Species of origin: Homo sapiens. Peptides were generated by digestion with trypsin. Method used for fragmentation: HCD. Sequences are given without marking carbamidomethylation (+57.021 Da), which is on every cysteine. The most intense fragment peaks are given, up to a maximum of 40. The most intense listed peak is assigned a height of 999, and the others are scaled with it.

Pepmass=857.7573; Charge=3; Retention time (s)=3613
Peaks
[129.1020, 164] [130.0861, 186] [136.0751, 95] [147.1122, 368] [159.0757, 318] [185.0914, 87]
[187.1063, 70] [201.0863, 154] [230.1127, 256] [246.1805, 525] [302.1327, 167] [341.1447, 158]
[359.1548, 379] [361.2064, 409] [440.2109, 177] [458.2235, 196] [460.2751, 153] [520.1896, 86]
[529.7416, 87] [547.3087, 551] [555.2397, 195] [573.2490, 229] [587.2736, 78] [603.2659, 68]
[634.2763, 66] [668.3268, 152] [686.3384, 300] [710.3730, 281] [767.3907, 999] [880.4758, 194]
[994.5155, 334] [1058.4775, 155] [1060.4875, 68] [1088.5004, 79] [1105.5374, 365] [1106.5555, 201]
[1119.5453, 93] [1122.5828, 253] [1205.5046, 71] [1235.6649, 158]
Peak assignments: y1 = 147.1122; y2 = 246.1805; y3 = 361.2064; y4 = 460.2751; y5 = 547.3087; y6 = 710.3730; y7 = 767.3907; y8 = 880.4758; y9 = 994.5155; y10 = 1122.5828; y11 = 1235.6649; b2 = 159.0757; b3 = 230.1127; b4 = 359.1548; b5 = 458.2235; b6 = 573.2490; b7 = 686.3384; y1-H2O = 129.1020; y1-NH3 = 130.0861; b4-H2O = 341.1447; b5-H2O = 440.2109; b6-H2O = 555.2397; b7-H2O = 668.3268; b11-H2O = 1058.4775; b12-H2O = 1205.5046; int. SV = 187.1063; int. AE = 201.0863; int. SVD = 302.1327; imm Y = 136.0751
Proposed peptide: TGAEVDITGMTM[+15.9949]LLQNLGYSVDVK - likely; else TGAEVDITGM[+15.9949]TMLLQNLGYSVDVK - long shot
Protein match: Caspase-1 (CASP1, P29466) | Position in protein: 180-203 | Measured neutral mass: 2570.250 Da